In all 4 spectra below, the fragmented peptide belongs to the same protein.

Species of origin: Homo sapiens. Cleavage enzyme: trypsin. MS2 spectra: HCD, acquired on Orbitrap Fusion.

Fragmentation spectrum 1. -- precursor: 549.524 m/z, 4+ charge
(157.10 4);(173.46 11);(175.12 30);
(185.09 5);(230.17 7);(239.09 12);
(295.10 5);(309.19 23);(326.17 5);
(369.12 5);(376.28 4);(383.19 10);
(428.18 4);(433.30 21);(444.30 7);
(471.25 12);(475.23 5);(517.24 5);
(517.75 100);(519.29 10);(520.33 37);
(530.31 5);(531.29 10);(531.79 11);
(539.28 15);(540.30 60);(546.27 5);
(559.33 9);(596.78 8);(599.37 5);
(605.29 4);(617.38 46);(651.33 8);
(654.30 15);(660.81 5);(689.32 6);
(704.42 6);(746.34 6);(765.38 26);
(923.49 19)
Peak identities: 376.28 [y1], 433.30 [y2], 520.33 [y3], 617.38 [y4], 309.19 [y4++], 704.42 [y5], 651.33 [b6], 326.17 [b6++], 765.38 [b7], 383.19 [b7++], 596.78 [b11++], 660.81 [b12++], 689.32 [b13++], 746.34 [b14++], 599.37 [y4-H2O], 428.18 [int(PSQD)], 230.17 [intact tag]
Proposed sequence: AHRGTQNPSQDQGNSPSGK(+229.16)
Est. probability: 99%

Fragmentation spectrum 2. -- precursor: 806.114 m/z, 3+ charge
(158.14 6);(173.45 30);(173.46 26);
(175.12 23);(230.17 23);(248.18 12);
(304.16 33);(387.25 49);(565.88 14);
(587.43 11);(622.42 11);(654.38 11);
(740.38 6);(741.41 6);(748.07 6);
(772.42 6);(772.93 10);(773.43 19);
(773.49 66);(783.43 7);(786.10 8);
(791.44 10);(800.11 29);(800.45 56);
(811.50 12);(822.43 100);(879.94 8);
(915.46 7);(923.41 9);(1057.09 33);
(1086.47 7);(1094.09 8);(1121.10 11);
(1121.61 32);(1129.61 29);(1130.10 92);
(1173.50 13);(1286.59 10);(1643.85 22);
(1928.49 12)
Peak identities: 175.12 [y1], 304.16 [y2], 923.41 [y8], 1086.47 [y9], 1173.50 [y10], 1286.59 [y11], 1643.85 [y12], 822.43 [y12++], 879.94 [y13++], 915.46 [y14++], 587.43 [b1], 773.49 [b3], 387.25 [b3++], 565.88 [b4++], 622.42 [b5++], 811.50 [b8++], 1057.09 [b13++], 1121.61 [b14++], 800.11 [precursor-H2O+++], 800.45 [precursor-NH3+++], 230.17 [intact tag]
Proposed sequence: (+229.16)-K(+229.16)AN(+0.98)K(+229.16)ISYQSSSTEER
Est. probability: 99%

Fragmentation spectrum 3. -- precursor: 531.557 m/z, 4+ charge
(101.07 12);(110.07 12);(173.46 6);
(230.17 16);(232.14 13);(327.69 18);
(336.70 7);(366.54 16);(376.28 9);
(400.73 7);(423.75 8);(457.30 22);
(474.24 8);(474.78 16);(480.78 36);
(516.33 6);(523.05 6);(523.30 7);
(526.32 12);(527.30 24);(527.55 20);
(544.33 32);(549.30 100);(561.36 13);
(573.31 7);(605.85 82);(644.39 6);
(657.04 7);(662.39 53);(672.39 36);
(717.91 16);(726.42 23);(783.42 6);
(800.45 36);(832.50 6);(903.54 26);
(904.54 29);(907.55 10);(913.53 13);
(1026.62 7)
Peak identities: 232.14 [y2], 423.75 [y5++], 480.78 [y6++], 549.30 [y7++], 366.54 [y7+++], 605.85 [y8++], 662.39 [y9++], 726.42 [y10++], 527.30 [y11+++], 457.30 [b3], 544.33 [b4], 672.39 [b5], 800.45 [b6], 913.53 [b7], 1026.62 [b8], 717.91 [y10-NH3++], 526.32 [b4-H2O], 783.42 [b6-NH3], 516.33 [a4], 644.39 [a5], 101.07 [imm Q], 110.07 [imm H], 230.17 [intact tag]
Proposed sequence: (+229.16)-LGGSQQLLHNK(+229.16)QEGR
Est. probability: 99%

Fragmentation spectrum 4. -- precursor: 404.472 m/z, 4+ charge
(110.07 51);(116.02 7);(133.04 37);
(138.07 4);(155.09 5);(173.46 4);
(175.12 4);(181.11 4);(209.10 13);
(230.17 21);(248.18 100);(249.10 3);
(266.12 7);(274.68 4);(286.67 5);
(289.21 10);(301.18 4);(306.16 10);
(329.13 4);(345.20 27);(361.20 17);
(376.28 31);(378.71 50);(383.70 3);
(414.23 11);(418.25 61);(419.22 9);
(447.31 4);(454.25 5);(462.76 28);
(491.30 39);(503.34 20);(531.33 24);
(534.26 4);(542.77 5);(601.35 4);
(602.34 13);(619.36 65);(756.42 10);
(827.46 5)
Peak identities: 376.28 [y1], 491.30 [y2], 619.36 [y3], 756.42 [y4], 378.71 [y4++], 827.46 [y5], 414.23 [y5++], 462.76 [y6++], 542.77 [y7++], 418.25 [b2], 531.33 [b3], 601.35 [y3-H2O], 602.34 [y3-NH3], 301.18 [y3-H2O++], 454.25 [y6-NH3++], 534.26 [y7-NH3++], 503.34 [a3], 181.11 [int(AH-CO)], 209.10 [int(AH)], 266.12 [int(HQ)], 306.16 [int(PAH)], 329.13 [int(C(+57.02)PA)], 110.07 [imm H], 133.04 [imm C(cam)], 230.17 [intact tag]
Proposed sequence: (+229.16)-TSLC(+57.02)PAHQDK(+229.16)
Est. probability: 99%

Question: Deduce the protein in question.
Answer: Semenogelin-1 (SEMG1, P04279).

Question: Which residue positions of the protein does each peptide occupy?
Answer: LGGSQQLLHNKQEGR (100-114), AHRGTQNPSQDQGNSPSGK (135-153), TSLCPAHQDK (236-245), KANKISYQSSSTEER (282-296).

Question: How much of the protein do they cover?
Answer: Sequence coverage is 13% (59 of 462 residues).